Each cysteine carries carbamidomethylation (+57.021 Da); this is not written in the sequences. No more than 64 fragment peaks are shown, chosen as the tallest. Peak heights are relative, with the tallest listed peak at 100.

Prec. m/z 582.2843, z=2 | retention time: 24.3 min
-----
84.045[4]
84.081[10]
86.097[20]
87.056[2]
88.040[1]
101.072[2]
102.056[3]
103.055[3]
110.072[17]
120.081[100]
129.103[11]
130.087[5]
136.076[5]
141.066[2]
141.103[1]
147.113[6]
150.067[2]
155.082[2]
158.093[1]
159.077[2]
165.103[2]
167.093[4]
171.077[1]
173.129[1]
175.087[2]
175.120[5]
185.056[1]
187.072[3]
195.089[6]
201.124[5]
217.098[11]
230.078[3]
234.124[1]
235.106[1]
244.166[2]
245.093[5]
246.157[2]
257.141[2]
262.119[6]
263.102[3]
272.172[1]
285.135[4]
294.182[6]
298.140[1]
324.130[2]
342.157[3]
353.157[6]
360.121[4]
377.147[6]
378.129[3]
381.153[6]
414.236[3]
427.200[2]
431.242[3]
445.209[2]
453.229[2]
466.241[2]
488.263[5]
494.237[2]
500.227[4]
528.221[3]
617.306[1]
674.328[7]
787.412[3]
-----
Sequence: FNDLGEGHFK
Probability correct: 0.99
Runners-up: none
Modifications: none
Chemical formula: C53H74N14O16
Share of listed intensity explained: 75%
Bond coverage: 8 of 9
Precursor neutral mass: 1162.554 Da
Order taken from the database: F1-N2
Annotation: 84.05 immonium E-H2O, 84.08 immonium K-NH3, 86.10 immonium L/I, 87.06 immonium N, 88.04 immonium D, 102.06 immonium E, 110.07 immonium H, 120.08 immonium F, 129.10 y1-H2O, 130.09 y1-NH3, 147.11 y1, 159.08 int GE-CO, 167.09 int GH-CO, 187.07 int GE, 195.09 int GH, 230.08 int ND, 234.12 a2, 245.09 b2-NH3, 257.14 int HF-CO, 262.12 b2, 285.14 int HF, 294.18 y2, 324.13 int EGH, 342.16 int GHF, 360.12 b3-NH3, 377.15 b3, 381.15 int GEGH, 431.24 y3, 488.26 y4, 617.31 y5, 674.33 y6, 787.41 y7

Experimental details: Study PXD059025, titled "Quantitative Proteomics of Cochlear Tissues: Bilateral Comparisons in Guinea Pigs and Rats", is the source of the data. Species listed for the study: Rattus norvegicus and Cavia porcellus. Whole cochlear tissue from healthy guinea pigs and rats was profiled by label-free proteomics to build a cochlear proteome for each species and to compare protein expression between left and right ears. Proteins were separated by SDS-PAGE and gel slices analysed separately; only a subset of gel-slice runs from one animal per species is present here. Conditions of this sample: run type: fraction series; material: cochlea (whole tissue); health: healthy; extract: SDS-PAGE in-gel trypsin digest; fraction: gel slice 4. The peptides come from proteins digested with trypsin. Recorded with HCD fragmentation (instrument: Q Exactive).